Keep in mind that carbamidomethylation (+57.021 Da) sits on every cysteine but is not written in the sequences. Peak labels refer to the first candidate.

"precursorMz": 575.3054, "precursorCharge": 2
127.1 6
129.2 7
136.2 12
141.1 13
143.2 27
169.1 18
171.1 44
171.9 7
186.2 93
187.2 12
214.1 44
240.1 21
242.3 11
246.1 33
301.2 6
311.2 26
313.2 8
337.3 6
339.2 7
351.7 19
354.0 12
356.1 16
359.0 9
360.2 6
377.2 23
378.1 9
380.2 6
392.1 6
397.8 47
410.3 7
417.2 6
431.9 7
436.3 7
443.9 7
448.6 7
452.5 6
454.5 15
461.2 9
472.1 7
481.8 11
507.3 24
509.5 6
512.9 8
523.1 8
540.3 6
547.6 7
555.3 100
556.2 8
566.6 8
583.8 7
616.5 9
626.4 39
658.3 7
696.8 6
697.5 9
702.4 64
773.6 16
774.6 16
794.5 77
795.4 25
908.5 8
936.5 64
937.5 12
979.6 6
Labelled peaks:
| m/z | ion |
|---|---|
| 555.3 | y(5) |
| 794.5 | y(8) |
| 397.8 | y(8)^2+ |
| 214.1 | a(3) |
| 171.1 | b(2) |
| 626.4 | y(6) |
| 246.1 | y(2) |
| 143.2 | a(2) |
| 795.4 | y(8) 13C |
| 507.3 | b(6)-NH3 |
| 356.1 | b(4) |
| 242.3 | b(3) |
| 908.5 | y(9) |
| 556.2 | y(5) 13C |
| 436.3 | b(5)-NH3 |
| 339.2 | b(4)-NH3 |
| 979.6 | y(10) |
First choice: AVANPAAPPDAR
Estimated probability: 99%
Mods: none | Monoisotopic mass: 1148.5938 Da | Share of listed intensity explained: 44% | Bonds covered: 6 of 11 | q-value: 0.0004 | Taxon: Methylorubrum extorquens | Stretches of unproven order: A1-V2, P5-A6, P8-D10, A11-R12

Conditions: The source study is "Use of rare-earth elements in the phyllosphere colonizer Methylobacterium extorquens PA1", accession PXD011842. organism=Methylorubrum extorquens PA1. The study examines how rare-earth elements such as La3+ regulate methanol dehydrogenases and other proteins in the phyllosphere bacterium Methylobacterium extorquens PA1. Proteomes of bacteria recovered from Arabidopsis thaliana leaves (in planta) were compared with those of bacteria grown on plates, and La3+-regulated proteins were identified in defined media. Sample conditions: strain: PA1; material: bacterial cells. Digestion enzyme: trypsin. These are HCD spectra acquired on Orbitrap Fusion. Low-resolution MS/MS; allow 0.5 m/z on fragment masses.